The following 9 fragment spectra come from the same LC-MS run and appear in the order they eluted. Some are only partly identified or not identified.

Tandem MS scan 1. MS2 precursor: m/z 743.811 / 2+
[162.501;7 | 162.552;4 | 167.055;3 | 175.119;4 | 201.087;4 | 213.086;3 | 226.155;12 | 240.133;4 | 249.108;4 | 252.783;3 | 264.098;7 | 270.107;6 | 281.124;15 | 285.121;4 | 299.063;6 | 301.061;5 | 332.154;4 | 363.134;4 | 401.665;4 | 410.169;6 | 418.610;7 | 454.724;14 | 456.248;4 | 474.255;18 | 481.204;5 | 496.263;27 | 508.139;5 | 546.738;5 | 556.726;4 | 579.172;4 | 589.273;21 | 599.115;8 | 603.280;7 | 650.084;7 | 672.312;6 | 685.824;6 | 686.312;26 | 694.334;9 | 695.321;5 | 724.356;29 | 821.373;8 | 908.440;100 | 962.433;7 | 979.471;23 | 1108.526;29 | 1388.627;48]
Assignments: 175.119 y1, 496.263 y4, 724.356 y6, 908.440 y8, 454.724 y8++, 979.471 y9, 1108.526 y10, 508.139 b4, 589.273 y11-H3PO4++, 281.124 b3-H3PO4, 410.169 b4-H3PO4, 481.204 b5-H3PO4, 201.087 EA internal
Hits:
- NPS(ph)EAPSPMPSHR - 0.99
PTMs: phosphorylation on S3; Cleavages seen: 6 of 12; Residues whose order the peaks leave open: N1-S3, P6-S7, P8-M9, P10-H12

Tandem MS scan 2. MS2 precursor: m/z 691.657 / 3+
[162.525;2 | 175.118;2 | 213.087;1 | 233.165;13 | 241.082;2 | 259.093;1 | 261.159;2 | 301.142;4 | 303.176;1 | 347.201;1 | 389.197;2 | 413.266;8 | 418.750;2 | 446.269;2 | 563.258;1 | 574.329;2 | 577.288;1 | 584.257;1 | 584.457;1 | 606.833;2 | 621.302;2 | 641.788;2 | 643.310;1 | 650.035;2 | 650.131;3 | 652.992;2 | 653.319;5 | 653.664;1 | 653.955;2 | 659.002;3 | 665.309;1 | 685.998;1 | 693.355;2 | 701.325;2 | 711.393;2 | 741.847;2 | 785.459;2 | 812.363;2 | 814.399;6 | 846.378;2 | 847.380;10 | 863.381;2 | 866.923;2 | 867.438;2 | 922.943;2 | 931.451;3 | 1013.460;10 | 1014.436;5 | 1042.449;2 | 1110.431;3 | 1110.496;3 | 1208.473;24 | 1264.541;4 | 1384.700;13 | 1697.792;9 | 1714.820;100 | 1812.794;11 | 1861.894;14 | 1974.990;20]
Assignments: 175.118 y1, 347.201 y3, 446.269 y4, 574.329 y5, 711.393 y6, 741.847 y12++, 863.381 y14++, 1812.794 y15, 261.159 b2, 606.833 y10-H3PO4++, 1384.700 y12-H3PO4, 814.399 y14-H3PO4++, 1714.820 y15-H3PO4, 1861.894 y16-H3PO4, 931.451 y16-H3PO4++, 701.325 b12-H3PO4++, 233.165 a2, 659.002 precursor-H3PO4+++
Hits:
- LFSNEGDRLYS(ph)HQVATR - 0.99
PTMs: phosphorylation on S11; Cleavages seen: 8 of 16; Residues whose order the peaks leave open: L1-F2, N4-E5, G6-S11, A15-T16

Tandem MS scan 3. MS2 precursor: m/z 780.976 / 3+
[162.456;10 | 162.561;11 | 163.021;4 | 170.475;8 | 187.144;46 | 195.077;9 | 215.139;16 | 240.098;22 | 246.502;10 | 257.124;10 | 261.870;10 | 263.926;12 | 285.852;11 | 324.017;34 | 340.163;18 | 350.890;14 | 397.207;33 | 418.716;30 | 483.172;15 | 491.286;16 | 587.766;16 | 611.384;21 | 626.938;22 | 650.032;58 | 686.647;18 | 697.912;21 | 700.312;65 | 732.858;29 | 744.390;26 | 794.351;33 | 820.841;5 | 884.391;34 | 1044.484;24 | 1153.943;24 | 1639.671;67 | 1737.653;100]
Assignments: 397.207 y3, 700.312 y6, 1044.484 y9, 215.139 b2, 187.144 a2
Hits:
- LTQQS(ph)SS(ph)FEEDTKSTDSYK - 0.20
- LTQQS(ph)S(ph)SFEEDTKSTDSYK - 0.20
- LTQQSS(ph)S(ph)FEEDTKSTDSYK - 0.15
- something unlisted - 0.45
Same sequence; the site is what is uncertain.

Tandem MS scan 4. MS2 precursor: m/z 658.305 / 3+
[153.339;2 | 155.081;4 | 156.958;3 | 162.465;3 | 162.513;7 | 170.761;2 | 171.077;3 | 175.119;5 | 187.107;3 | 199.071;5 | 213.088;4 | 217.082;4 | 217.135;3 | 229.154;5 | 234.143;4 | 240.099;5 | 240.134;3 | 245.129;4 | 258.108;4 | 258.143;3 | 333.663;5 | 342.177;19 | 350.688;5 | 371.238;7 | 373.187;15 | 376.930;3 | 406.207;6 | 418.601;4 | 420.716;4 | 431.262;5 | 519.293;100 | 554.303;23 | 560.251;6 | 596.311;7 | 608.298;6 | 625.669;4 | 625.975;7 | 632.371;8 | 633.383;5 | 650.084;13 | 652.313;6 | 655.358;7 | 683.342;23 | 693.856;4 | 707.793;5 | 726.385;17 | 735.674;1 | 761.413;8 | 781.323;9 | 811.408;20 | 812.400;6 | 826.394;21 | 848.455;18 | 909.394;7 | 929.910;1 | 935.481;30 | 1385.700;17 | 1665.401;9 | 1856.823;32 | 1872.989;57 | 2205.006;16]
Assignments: 519.293 y4, 632.371 y5, 761.413 y6, 848.455 y7, 935.481 y8, 371.238 b3, 781.323 b6, 909.394 b7, 258.143 y2-NH3, 554.303 b5-H3PO4, 683.342 b6-H3PO4, 342.177 b6-H3PO4++, 811.408 b7-H3PO4, 406.207 b7-H3PO4++, 652.313 precursor-H2O+++, 199.071 ES-H2O internal, 217.082 ES internal, 217.135 PF-CO internal, 240.099 EQ-H2O internal, 245.129 PF internal, 258.108 EQ internal, 373.187 PFQ internal
Hits:
- RTIS(ph)NEQESSELPFQK - 0.95
PTMs: phosphorylation on S4; Cleavages seen: 8 of 15; Residues whose order the peaks leave open: R1-I3, S4-E6, P13-K16

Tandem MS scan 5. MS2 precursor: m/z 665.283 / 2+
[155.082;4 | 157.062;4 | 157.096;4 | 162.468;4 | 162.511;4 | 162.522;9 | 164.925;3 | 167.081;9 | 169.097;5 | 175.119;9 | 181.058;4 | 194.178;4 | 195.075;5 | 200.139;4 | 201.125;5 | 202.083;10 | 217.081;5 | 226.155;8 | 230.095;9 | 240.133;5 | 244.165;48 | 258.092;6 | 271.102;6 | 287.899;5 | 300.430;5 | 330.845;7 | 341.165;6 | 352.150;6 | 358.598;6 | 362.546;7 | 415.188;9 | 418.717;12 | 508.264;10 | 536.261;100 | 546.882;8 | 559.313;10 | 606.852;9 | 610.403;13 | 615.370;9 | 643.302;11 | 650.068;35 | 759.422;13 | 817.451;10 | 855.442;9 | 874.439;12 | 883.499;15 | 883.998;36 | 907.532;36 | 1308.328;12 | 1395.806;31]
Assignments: 244.165 y2, 559.313 y5, 759.422 y7, 874.439 y8, 202.083 b2, 226.155 y2-H2O, 271.102 b3-H3PO4
Hits:
- SNS(ph)SDSLDSLPK - 0.65
- SNSS(ph)DSLDSLPK - 0.25
- S(ph)NSSDSLDSLPK - 0.10
Same sequence; the site is what is uncertain.

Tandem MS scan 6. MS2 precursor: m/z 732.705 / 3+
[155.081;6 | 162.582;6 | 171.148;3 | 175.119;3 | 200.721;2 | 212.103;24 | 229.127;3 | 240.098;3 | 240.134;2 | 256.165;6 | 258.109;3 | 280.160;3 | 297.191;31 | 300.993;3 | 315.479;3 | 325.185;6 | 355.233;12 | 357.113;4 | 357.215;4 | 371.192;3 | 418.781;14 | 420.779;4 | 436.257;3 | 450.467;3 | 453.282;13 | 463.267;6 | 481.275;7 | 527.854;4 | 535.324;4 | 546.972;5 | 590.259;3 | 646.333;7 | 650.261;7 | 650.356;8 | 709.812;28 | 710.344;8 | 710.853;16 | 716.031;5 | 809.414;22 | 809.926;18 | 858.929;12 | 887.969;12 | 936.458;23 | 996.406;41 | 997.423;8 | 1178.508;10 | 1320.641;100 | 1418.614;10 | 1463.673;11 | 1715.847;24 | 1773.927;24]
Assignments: 175.119 y1, 646.333 y5, 1418.614 y12, 709.812 y12++, 1715.847 y15, 936.458 y17++, 155.081 b2, 212.103 b3, 325.185 b4, 481.275 b6, 1320.641 y12-H3PO4, 1773.927 y17-H3PO4, 463.267 b6-H2O, 297.191 a4, 453.282 a6, 256.165 GVV internal, 355.233 GVVV internal
Hits:
- GPGLGVVVVPSVHQGS(ph)PMKDR - 0.85
- something unlisted - 0.15
PTMs: phosphorylation on S16; Cleavages seen: 7 of 20; Residues whose order the peaks leave open: G1-P2, G5-V6, P10-S16, P17-D20

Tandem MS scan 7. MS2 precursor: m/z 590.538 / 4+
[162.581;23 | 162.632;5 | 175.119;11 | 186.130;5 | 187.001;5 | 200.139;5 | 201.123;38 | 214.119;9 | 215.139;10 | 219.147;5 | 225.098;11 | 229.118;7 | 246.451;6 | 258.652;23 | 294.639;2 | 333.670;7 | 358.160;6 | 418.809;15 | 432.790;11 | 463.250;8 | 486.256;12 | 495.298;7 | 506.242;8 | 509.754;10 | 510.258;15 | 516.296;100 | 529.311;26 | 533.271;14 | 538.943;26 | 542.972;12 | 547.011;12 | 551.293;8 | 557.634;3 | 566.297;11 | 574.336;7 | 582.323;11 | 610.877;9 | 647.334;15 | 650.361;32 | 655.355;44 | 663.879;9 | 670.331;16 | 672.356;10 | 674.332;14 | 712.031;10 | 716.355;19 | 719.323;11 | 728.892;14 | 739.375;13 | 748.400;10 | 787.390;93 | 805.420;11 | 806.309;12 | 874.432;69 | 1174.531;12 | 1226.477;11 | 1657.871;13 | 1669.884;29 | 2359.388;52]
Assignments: 175.119 y1, 516.296 y4, 258.652 y4++, 647.334 y5, 719.323 y12++, 486.256 b4, 672.356 b6, 463.250 b12+++, 716.355 y6-H3PO4, 787.390 y7-H3PO4, 874.432 y8-H3PO4, 506.242 y9-H3PO4++, 670.331 y12-H3PO4++, 358.160 LED internal
Hits:
- KLEDVSIHSIQHSAS(ph)MPLMR - 0.90
- KLEDVSIHSIQHS(ph)ASMPLMR - 0.05
Same sequence; the site is what is uncertain.
PTMs: phosphorylation on S15; Cleavages seen: 7 of 19; Residues whose order the peaks leave open: K1-D4, V5-S6, I7-H8, S9-H12, S13-S15, P17-M19

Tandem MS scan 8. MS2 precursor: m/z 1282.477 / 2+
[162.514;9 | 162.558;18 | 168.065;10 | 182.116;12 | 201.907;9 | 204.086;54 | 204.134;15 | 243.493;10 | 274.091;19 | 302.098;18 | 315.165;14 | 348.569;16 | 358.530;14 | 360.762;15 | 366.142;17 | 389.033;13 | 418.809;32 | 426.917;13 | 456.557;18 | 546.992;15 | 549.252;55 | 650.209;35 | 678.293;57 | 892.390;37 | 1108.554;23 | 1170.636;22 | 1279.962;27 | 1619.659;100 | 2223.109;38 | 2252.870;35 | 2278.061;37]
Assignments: 204.134 y2, 549.252 y5, 678.293 y6, 892.390 y8, 315.165 y3-H2O, 1619.659 y14-H3PO4, 302.098 EDG internal
Hits:
- TEDGEWEWS(ph)DDELDVESEEGK - 0.90
PTMs: phosphorylation on S9; Cleavages seen: 4 of 20; Residues whose order the peaks leave open: T1-L13, D14-V15, S17-E19, G20-K21

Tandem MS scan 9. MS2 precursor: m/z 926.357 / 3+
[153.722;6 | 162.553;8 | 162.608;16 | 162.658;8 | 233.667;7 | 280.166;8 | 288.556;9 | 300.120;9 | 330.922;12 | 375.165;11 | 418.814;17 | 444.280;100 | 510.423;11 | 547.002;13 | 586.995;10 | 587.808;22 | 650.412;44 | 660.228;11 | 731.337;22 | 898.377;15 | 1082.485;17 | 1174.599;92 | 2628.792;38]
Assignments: 444.280 y4, 1174.599 y10, 587.808 y10++, 375.165 PYN internal, 731.337 PYNENI internal
Hits:
- QGS(ph)IDSDMEDS(ph)DYPYNENIPSIK - 0.15
- QGSIDS(ph)DMEDS(ph)DYPYNENIPSIK - 0.15
- QGS(ph)IDS(ph)DMEDSDYPYNENIPSIK - 0.15
- something unlisted - 0.55
Same sequence; the site is what is uncertain.

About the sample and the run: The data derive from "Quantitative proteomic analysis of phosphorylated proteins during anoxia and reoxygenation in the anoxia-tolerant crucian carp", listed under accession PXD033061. Species: Carassius carassius. The study asks how protein phosphorylation in the brain and liver of the anoxia-tolerant crucian carp changes during anoxia and reoxygenation. Fish were kept 5 days in normoxia, 5 days in anoxia, or 5 days in anoxia followed by 1 day of reoxygenation, and phosphopeptides were quantified label-free. This deposit holds only brain runs. Experimental condition: material: brain; extract: phosphopeptides (TiO2 enrichment). Enzyme used for proteolysis: trypsin. Instrument of acquisition: Q Exactive.